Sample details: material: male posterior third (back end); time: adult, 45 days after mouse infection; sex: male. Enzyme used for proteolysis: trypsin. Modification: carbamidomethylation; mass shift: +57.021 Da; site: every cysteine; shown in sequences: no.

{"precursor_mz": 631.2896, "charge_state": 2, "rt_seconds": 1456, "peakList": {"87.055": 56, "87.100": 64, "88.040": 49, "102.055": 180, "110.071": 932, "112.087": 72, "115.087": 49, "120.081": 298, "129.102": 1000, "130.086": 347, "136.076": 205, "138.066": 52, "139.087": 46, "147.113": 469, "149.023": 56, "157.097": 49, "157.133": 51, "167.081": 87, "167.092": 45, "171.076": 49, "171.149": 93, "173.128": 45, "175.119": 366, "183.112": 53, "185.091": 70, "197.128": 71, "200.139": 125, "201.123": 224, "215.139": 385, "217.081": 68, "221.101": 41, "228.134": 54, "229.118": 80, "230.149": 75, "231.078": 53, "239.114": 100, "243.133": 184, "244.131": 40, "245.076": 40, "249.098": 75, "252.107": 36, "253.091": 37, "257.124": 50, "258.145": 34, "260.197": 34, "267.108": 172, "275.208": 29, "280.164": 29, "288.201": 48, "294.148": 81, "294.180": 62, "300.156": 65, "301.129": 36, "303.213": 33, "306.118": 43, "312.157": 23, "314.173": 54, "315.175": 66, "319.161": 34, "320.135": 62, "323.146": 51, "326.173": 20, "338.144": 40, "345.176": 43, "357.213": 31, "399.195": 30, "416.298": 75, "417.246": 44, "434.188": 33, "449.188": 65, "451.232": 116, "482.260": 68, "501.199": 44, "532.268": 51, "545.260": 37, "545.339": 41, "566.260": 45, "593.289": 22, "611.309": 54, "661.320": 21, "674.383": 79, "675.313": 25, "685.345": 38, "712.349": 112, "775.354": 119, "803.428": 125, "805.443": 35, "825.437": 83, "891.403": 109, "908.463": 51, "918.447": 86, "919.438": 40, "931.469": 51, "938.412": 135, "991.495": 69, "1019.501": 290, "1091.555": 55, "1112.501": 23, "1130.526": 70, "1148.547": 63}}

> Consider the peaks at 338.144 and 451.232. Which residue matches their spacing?
Observed difference: 113.088. Matching residue: leucine or isoleucine (L/I). Residue mass: 113.084.

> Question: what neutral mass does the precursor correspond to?
It is 1260.565 Da, since (m/z − 1.00728) × 2 gives that value.

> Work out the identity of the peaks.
{"88.04": "immonium D", "102.06": "immonium E", "110.07": "immonium H", "129.10": "y1-H2O", "130.09": "y1-NH3", "147.11": "y1", "230.15": "y2-CH4SO", "239.11": "a2", "249.10": "b2-H2O", "267.11": "b2", "294.15": "y2", "300.16": "internal AID", "314.17": "internal EAI", "320.14": "b3-H2O", "338.14": "b3", "345.18": "y3-CH4SO", "451.23": "b4", "566.26": "b5", "931.47": "y9-CH4SO"}

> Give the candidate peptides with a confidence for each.
HEAIDSSLDM[Oxidation]K
Chance of being right: 0.99
Runners-up: nothing close

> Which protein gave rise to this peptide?
ZU5 domain-containing protein (A0A5K4FFN6), residues 1826 to 1836 (not unique: other genes encoding it, 3).

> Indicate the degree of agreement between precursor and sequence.
Calc. m/z 631.2901, error -0.8 ppm.

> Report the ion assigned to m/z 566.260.
What appears at m/z 566.260 is b5, namely the first 5 residues (HEAID), charge 1+.